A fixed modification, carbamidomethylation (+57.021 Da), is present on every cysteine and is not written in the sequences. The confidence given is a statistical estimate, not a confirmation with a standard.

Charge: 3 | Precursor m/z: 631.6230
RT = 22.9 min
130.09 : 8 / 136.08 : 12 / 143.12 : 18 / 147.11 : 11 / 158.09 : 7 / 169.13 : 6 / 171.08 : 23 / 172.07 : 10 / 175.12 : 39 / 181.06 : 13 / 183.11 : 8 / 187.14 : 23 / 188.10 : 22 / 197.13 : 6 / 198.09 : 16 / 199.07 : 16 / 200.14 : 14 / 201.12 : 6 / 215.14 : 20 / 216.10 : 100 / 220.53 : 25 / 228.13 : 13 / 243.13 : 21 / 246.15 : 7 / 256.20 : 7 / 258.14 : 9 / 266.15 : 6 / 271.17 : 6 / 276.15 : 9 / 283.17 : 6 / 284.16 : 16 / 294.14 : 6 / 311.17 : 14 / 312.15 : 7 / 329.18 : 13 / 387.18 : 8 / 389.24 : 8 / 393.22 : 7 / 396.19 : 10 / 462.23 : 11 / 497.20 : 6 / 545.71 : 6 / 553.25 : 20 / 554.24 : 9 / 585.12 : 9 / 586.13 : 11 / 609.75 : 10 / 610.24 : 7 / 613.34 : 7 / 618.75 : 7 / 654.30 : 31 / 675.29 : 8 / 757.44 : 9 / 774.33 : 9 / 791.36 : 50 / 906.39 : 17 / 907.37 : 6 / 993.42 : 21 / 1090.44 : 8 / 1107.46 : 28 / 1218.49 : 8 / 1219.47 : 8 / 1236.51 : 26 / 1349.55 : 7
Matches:
1. TNINTLENSDHTCFAR - 0.99
Elemental formula: C77H121N25O29S
Calculated mass: 1891.8483 Da
Error: -0.6 ppm
Bond coverage: 13 of 15
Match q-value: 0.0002
From protein: Rhoptry-associated protein 2 (PF3D7_0501600, Q8I484)
Species: Plasmodium falciparum
Precursor neutral mass: 1891.847 Da
Residues the ladder does not order: T1-N2, N4-T5
Fragment assignments:
- y1-NH3, 158.09
- y1, 175.12
- internal TL-CO, 187.14
- a2, 188.10
- b2-H2O, 198.09
- b2-NH3, 199.07
- internal NI-CO, 200.14
- internal TL, 215.14
- b2, 216.10
- internal NI, 228.13
- internal LE, 243.13
- y2, 246.15
- b3-H2O, 311.17
- b3-NH3, 312.15
- b3, 329.18
- y6-H2O^2, 387.18
- y3, 393.22
- y6^2, 396.19
- y4, 553.25
- y9^2, 554.24
- y10-H2O^2, 609.75
- y10-NH3^2, 610.24
- y5, 654.30
- y11^2, 675.29
- y6-NH3, 774.33
- y6, 791.36
- y7, 906.39
- y8, 993.42
- y9-NH3, 1090.44
- y9, 1107.46
- y10-H2O, 1218.49
- y10-NH3, 1219.47
- y10, 1236.51

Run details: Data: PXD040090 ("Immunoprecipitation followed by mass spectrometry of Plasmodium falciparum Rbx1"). Material from Plasmodium falciparum 3D7 was analysed. Conditions of this sample: genotype: episomal PfRbx1-myc expression; treatment: Myc-Trap immunoprecipitation; extract: anti-Myc immunoprecipitate eluate. The protease used was trypsin. The peptide ions were fragmented by HCD; the mass spectrometer was Q Exactive HF.